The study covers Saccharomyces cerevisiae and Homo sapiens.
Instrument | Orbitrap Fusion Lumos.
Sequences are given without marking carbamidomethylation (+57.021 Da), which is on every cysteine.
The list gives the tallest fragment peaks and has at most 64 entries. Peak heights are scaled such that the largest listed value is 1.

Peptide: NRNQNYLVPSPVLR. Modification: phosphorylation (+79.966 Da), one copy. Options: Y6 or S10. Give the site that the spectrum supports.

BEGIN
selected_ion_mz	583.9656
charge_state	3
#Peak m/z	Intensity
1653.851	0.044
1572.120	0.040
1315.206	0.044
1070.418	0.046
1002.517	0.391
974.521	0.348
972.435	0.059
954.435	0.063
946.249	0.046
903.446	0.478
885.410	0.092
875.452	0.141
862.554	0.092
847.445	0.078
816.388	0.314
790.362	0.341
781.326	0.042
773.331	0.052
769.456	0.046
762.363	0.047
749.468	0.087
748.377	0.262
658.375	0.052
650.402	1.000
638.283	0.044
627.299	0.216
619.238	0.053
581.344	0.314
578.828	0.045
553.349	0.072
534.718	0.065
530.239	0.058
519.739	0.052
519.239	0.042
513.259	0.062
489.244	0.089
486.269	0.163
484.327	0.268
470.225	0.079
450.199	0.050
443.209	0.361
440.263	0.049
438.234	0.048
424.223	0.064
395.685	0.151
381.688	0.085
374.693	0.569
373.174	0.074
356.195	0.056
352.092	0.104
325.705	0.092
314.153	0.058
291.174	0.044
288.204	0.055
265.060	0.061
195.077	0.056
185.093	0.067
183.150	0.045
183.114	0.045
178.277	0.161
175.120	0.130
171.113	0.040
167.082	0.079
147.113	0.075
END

It is S10, and not Y6, that fits y6²⁺ at 374.693, b7 at 903.446 and b8 at 1002.517. Site: S10. Peptide: NRNQNYLVPS(ph)PVLR.

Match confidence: 99%
Marked peaks: 175.120 y1, 265.060 int PS(ph), 288.204 y2, 314.153 b5²⁺, 325.705 y6-H3PO4²⁺, 374.693 y6²⁺, 395.685 b6²⁺, 424.223 y7²⁺, 484.327 y4, 513.259 b4, 553.349 y5-H3PO4, 627.299 b5, 650.402 y6-H3PO4, 748.377 y6, 749.468 y7-H3PO4, 762.363 a6, 773.331 b6-NH3, 790.362 b6, 847.445 y7, 862.554 y8-H3PO4, 875.452 precursor²⁺, 903.446 b7, 974.521 a8, 1002.517 b8